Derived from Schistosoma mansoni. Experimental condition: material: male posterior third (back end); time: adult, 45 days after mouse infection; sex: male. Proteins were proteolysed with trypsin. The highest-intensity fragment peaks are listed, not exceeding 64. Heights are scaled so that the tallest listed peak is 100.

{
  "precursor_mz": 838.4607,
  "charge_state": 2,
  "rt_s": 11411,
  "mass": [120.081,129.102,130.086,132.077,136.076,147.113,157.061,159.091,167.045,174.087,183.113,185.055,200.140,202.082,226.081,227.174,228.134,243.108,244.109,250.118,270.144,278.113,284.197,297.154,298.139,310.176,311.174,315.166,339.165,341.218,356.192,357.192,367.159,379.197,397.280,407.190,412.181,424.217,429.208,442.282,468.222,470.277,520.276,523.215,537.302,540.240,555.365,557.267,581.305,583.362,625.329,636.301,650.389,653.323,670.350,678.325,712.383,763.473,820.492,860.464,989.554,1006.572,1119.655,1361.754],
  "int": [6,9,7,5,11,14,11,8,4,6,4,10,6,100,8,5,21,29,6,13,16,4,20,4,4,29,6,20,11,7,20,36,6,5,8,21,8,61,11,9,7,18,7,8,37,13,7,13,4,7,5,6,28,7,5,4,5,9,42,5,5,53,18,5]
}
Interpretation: SNINQLWGLLINYK
P(correct): 99%
Mods: none
Chemical formula: C78H122N20O21
Calculated monoisotopic mass: 1674.9093 Da
Precursor mass error: -1.5 ppm
Share of listed intensity explained: 83%
Cleavages seen: 12 of 13
Residues the ladder does not order: S1-N2
What each peak is: 147.113 -> y1, 310.176 -> y2, 424.217 -> y3, 537.302 -> y4, 650.389 -> y5, 763.473 -> y6, 820.492 -> y7, 1006.572 -> y8, 1119.655 -> y9, 1361.754 -> y11, 202.082 -> b2, 315.166 -> b3, 429.208 -> b4, 557.267 -> b5, 670.350 -> b6, 129.102 -> y1-18, 130.086 -> y1-17, 407.190 -> y3-17, 520.276 -> y4-17, 185.055 -> b2-17, 297.154 -> b3-18, 298.139 -> b3-17, 412.181 -> b4-17, 540.240 -> b5-17, 653.323 -> b6-17, 174.087 -> a2, 200.140 -> NI-28 internal, 227.174 -> LL internal, 228.134 -> NI internal, 243.108 -> NQ internal, 244.109 -> WG internal, 250.118 -> NY-28 internal, 278.113 -> NY internal, 284.197 -> GLL internal, 341.218 -> LIN internal, 356.192 -> INQ internal, 357.192 -> LWG internal, 397.280 -> GLLI internal, 470.277 -> LWGL internal, 136.076 -> imm(Y), 159.091 -> imm(W)